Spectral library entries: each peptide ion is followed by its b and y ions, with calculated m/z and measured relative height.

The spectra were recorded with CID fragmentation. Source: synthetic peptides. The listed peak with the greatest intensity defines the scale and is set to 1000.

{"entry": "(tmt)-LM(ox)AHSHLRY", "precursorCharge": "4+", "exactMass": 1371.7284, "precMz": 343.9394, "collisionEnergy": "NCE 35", "ms2": [[182.081,143,"y1"],[226.137,286,"y3++"],[271.477,286,"y6+++"],[295.156,143,"y7+++"],[308.164,714,"b6+++"],[338.182,571,"y2"],[397.892,714,"b8+++"],[406.712,1000,"y6++"],[442.230,714,"y7++"],[451.266,714,"y3"],[461.742,286,"b6++"]]}

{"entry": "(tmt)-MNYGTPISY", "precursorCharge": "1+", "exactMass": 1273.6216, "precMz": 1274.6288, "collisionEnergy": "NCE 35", "ms2": [[361.211,20,"b1"],[475.254,130,"b2"],[479.250,20,"y4"],[638.317,210,"b3"],[695.338,280,"b4"],[796.386,1000,"b5"],[893.439,40,"b6"],[914.425,20,"y8"],[1006.523,570,"b7"],[1093.555,360,"b8"]]}

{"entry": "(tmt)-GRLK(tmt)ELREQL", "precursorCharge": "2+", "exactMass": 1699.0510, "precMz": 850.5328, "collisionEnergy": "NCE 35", "ms2": [[287.192,10,"b1"],[443.293,70,"b2"],[521.842,40,"b5++"],[545.304,150,"y4"],[556.377,50,"b3"],[572.848,20,"y7++"],[578.384,60,"b6++"],[629.390,20,"y8++"],[656.435,460,"b7++"],[658.388,1000,"y5"],[707.441,170,"y9++"],[720.956,470,"b8++"],[784.985,490,"b9++"],[787.431,140,"y6"],[913.635,90,"b4"],[1042.677,980,"b5"],[1144.689,80,"y7"],[1155.761,40,"b6"],[1257.773,120,"y8"],[1413.874,20,"y9"]]}

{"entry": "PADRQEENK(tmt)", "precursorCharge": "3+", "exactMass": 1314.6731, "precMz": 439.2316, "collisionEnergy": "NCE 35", "ms2": [[169.097,40,"b2"],[245.663,20,"y2++"],[284.124,30,"b3"],[284.646,50,"b5++"],[349.167,150,"b6++"],[376.276,190,"y1"],[413.688,260,"b7++"],[470.710,140,"b8++"],[490.319,280,"y2"],[516.785,90,"y6++"],[568.284,60,"b5"],[574.299,430,"y7++"],[609.817,1000,"y8++"],[619.361,110,"y3"],[697.326,30,"b6"],[826.369,40,"b7"]]}

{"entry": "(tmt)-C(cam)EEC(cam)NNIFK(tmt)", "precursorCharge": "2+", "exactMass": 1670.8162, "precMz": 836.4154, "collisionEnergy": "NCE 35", "ms2": [[376.276,780,"y1"],[390.201,240,"b1"],[512.776,70,"y6++"],[519.243,510,"b2"],[523.344,1000,"y2"],[636.428,260,"y3"],[641.819,20,"y8++"],[648.286,660,"b3"],[750.471,420,"y4"],[808.317,340,"b4"],[864.514,200,"y5"],[922.360,280,"b5"],[1024.545,570,"y6"],[1036.403,850,"b6"],[1149.487,770,"b7"],[1153.587,400,"y7"],[1282.630,330,"y8"],[1296.555,640,"b8"]]}

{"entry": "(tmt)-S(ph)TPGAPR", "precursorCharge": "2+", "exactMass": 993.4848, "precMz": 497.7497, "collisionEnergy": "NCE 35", "ms2": [[175.119,290,"y1"],[200.619,50,"y4++"],[272.172,970,"y2"],[299.669,260,"y6++"],[343.209,140,"y3"],[397.169,500,"b1"],[400.230,1000,"y4"],[498.216,10,"b2"],[595.269,110,"b3"],[598.331,580,"y6"],[652.290,110,"b4"],[723.328,580,"b5"],[820.380,130,"b6"]]}

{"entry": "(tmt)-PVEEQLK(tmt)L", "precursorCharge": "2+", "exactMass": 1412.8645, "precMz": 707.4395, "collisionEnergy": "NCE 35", "ms2": [[365.755,20,"y4++"],[426.291,30,"b2"],[489.360,210,"y2"],[555.334,90,"b3"],[602.444,140,"y3"],[641.892,1000,"b7++"],[684.377,190,"b4"],[730.502,140,"y4"],[812.435,160,"b5"],[859.545,120,"y5"],[925.519,140,"b6"],[988.588,40,"y6"],[1087.656,10,"y7"]]}

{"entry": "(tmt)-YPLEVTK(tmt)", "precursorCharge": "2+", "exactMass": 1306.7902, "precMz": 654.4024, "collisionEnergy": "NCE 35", "ms2": [[376.276,70,"y1"],[393.234,500,"b1"],[458.289,20,"y6++"],[477.323,120,"y2"],[490.286,20,"b2"],[576.392,190,"y3"],[603.370,40,"b3"],[705.434,80,"y4"],[732.413,120,"b4"],[818.518,30,"y5"],[831.481,60,"b5"],[915.571,1000,"y6"],[932.529,30,"b6"]]}

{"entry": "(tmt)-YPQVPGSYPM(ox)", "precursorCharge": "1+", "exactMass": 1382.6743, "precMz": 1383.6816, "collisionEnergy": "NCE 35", "ms2": [[393.234,30,"b1"],[618.345,210,"b3"],[667.276,270,"y6"],[717.413,860,"b4"],[766.344,40,"y7"],[814.466,10,"b5"],[871.488,40,"b6"],[958.520,230,"b7"],[991.455,410,"y9"],[1121.583,1000,"b8"],[1218.636,50,"b9"]]}

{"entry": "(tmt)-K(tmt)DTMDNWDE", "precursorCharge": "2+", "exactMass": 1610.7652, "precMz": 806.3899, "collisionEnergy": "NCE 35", "ms2": [[467.775,20,"b4++"],[525.289,550,"b5++"],[563.210,10,"y4"],[582.310,130,"b6++"],[587.428,30,"b1"],[675.350,160,"b7++"],[702.455,150,"b2"],[732.863,1000,"b8++"],[910.325,30,"y7"],[934.543,10,"b4"],[1049.570,80,"b5"],[1163.613,30,"b6"]]}

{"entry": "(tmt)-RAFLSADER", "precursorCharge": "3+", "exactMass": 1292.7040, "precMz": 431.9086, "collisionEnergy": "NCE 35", "ms2": [[175.119,170,"y1"],[193.639,20,"b1++"],[229.158,10,"b2++"],[245.616,10,"y4++"],[289.132,10,"y5++"],[302.692,10,"b3++"],[304.162,440,"y2"],[345.674,50,"y6++"],[359.234,20,"b4++"],[386.271,10,"b1"],[402.750,60,"b5++"],[419.188,40,"y3"],[438.269,20,"b6++"],[490.226,40,"y4"],[495.782,1000,"b7++"],[560.303,660,"b8++"],[577.258,100,"y5"],[604.377,40,"b3"],[690.342,10,"y6"]]}

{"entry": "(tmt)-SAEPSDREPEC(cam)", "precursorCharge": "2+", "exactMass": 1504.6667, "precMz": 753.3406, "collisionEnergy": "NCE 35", "ms2": [[308.091,10,"y2"],[317.202,140,"b1"],[388.239,130,"b2"],[405.144,170,"y3"],[486.751,130,"b7++"],[495.203,10,"y8++"],[517.282,920,"b3"],[534.186,10,"y4"],[551.272,340,"b8++"],[559.725,10,"y9++"],[599.799,30,"b9++"],[614.335,20,"b4"],[664.320,770,"b10++"],[690.288,930,"y5"],[701.367,80,"b5"],[805.315,40,"y6"],[816.394,830,"b6"],[892.346,30,"y7"],[972.495,70,"b7"],[989.399,1000,"y8"],[1101.537,100,"b8"],[1118.442,100,"y9"],[1189.479,140,"y10"],[1327.633,10,"b10"]]}

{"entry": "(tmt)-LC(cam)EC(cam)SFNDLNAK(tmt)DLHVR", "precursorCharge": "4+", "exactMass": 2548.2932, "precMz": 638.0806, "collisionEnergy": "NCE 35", "ms2": [[206.127,20,"y3++"],[262.669,80,"y4++"],[274.187,40,"y2"],[343.254,60,"b1"],[356.556,30,"y7+++"],[394.570,130,"y8+++"],[411.246,100,"y3"],[432.265,260,"y9+++"],[470.607,40,"y10+++"],[498.811,100,"y6++"],[503.285,170,"b2"],[508.621,120,"y11+++"],[524.330,110,"y4"],[534.330,160,"y7++"],[557.644,190,"y12+++"],[586.655,100,"y13+++"],[591.351,330,"y8++"],[632.328,120,"b3"],[647.893,160,"y9++"],[705.407,470,"y10++"],[736.356,10,"y16+++"],[759.378,50,"b15+++"],[762.428,1000,"y11++"],[792.358,210,"b4"],[835.962,350,"y12++"],[879.390,610,"b5"],[959.494,40,"y14++"],[1013.492,140,"b13++"],[1026.459,60,"b6"],[1070.034,30,"b14++"],[1255.528,50,"b8"]]}

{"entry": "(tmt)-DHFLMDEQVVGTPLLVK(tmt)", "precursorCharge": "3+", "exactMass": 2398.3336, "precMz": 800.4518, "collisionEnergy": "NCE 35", "ms2": [[376.276,240,"y1"],[399.786,90,"y5++"],[450.310,20,"y6++"],[475.344,300,"y2"],[482.256,20,"b2"],[494.742,100,"b6++"],[528.355,30,"y8++"],[559.263,70,"b7++"],[577.889,10,"y9++"],[588.428,210,"y3"],[623.292,550,"b8++"],[629.324,30,"b3"],[641.918,20,"y10++"],[672.826,1000,"b9++"],[701.512,90,"y4"],[722.361,590,"b10++"],[742.409,60,"b4"],[750.871,240,"b11++"],[801.395,10,"b12++"],[849.922,10,"b13++"],[873.449,50,"b5"],[899.613,120,"y6"],[906.464,90,"b14++"],[956.634,410,"y7"],[963.006,340,"b15++"],[988.476,60,"b6"],[1012.540,240,"b16++"],[1055.703,170,"y8"],[1117.519,40,"b7"],[1154.771,20,"y9"],[1245.577,30,"b8"],[1344.646,60,"b9"],[1443.714,50,"b10"],[1500.735,10,"b11"],[1601.783,30,"b12"]]}